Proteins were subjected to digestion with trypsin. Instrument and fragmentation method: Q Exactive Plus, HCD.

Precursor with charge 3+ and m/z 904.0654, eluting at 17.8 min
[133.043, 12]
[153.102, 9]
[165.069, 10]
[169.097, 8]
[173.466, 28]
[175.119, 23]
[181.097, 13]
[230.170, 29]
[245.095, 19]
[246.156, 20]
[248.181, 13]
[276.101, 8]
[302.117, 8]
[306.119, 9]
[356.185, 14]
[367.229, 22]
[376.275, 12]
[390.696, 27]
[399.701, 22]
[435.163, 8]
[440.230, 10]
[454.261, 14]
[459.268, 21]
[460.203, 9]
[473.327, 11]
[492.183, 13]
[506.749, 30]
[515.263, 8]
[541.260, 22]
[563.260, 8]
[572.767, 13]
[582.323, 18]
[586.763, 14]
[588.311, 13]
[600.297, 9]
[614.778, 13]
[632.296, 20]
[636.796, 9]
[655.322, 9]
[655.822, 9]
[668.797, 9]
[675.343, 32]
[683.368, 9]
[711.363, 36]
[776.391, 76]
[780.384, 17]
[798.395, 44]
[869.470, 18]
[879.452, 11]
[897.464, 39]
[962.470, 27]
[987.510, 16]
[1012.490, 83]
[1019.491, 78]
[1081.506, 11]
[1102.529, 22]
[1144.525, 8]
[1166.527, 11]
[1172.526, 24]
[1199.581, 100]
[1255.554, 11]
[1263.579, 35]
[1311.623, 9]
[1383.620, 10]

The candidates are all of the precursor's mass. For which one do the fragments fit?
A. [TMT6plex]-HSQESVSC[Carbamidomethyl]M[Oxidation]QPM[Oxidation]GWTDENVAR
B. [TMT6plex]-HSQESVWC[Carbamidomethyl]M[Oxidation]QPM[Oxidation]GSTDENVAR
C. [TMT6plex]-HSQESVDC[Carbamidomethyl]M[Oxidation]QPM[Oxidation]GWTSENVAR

Option: C; peptide: [TMT6plex]-HSQESVDC[Carbamidomethyl]M[Oxidation]QPM[Oxidation]GWTSENVAR. The counts of b and y ions that match are 14 for A, 12 for B and 23 for C.

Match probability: 99%
Peak identities: y1+ (175.12) | y2+ (246.16) | y4+ (459.27) | y5+ (588.31) | y6+ (675.34) | y7+ (776.39) | y8+ (962.47) | y9+ (1019.49) | y10+ (1166.53) | y11+ (1263.58) | y11++ (632.30) | b1+ (367.23) | b2+ (454.26) | b3+ (582.32) | b4+ (711.36) | b4++ (356.19) | b5+ (798.40) | b5++ (399.70) | b6+ (897.46) | b7+ (1012.49) | b7++ (506.75) | b8+ (1172.53) | b8++ (586.76) | y10-CH4SO+ (1102.53) | y11-CH4SO+ (1199.58) | y11-CH4SO++ (600.30) | b5-H2O+ (780.38) | b5-H2O++ (390.70) | b6-H2O+ (879.45) | b6-H2O++ (440.23) | b9-CH4SO+ (1255.55) | b10-CH4SO+ (1383.62) | a4+ (683.37) | a6+ (869.47) | a8+ (1144.53) | int(PM[Oxidation]) (245.10) | int(M[Oxidation]Q) (276.10) | int(PM[Oxidation]G) (302.12) | immonium C(cam) (133.04) | intact tag (230.17)